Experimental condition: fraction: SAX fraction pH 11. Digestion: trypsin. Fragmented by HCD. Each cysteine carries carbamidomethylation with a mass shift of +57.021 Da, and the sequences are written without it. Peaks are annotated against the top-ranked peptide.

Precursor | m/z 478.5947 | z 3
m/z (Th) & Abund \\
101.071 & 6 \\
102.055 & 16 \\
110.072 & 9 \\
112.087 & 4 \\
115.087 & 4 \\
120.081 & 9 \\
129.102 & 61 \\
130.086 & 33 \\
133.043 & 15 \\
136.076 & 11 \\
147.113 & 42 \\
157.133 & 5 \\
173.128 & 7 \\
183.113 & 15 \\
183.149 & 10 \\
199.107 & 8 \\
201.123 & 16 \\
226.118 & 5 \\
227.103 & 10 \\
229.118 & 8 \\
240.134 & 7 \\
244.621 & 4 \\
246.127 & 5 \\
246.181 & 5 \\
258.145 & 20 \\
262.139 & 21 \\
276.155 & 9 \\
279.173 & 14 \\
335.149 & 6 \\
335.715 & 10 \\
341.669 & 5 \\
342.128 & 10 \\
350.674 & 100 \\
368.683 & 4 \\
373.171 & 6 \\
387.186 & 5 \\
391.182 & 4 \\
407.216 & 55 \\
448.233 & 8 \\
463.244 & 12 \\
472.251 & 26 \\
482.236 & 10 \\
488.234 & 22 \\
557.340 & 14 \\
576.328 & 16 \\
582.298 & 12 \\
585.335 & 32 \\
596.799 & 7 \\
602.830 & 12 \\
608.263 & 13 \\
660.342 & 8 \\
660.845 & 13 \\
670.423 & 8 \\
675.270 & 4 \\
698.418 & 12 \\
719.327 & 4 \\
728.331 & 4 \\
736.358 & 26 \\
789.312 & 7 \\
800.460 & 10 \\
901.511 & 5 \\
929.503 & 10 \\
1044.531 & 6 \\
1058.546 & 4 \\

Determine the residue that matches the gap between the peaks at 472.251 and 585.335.
The residue mass of leucine or isoleucine (L/I) is 113.084, which matches the gap of 113.084.

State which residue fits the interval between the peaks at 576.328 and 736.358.
The gap is 160.030, which matches cysteine (C) with carbamidomethylation, residue mass 160.031.

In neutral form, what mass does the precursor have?
1432.762 Da = 3 × (m/z − 1.00728).

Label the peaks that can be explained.
147.11: y1 +K, 463.24: y3 +CR, 576.33: y4 +L, 736.36: y5 +C, 368.68: y5²⁺, 660.85: y10²⁺, 201.12: b2 +LS, 472.25: b4 +RD, 585.34: b5 +L, 698.42: b6 +I, 129.10: y1-H2O, 130.09: y1-NH3, 719.33: y5-NH3, 183.11: b2-H2O, 173.13: a2, 557.34: a5, 670.42: a6, 112.09: Imm-R-NH3, 133.04: Imm-C(cam)

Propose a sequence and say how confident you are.
LSRDLICLCRK
Probability: 99%

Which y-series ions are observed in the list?
y1, y3, y4, y5 and y10.

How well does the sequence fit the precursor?
Computed m/z 478.5954, giving -1.4 ppm error.

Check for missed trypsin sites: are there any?
2 missed: after R3 and R10.

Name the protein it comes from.
Alpha-defensin 22 (Defa22, Q8C1N8), residues 58 to 68.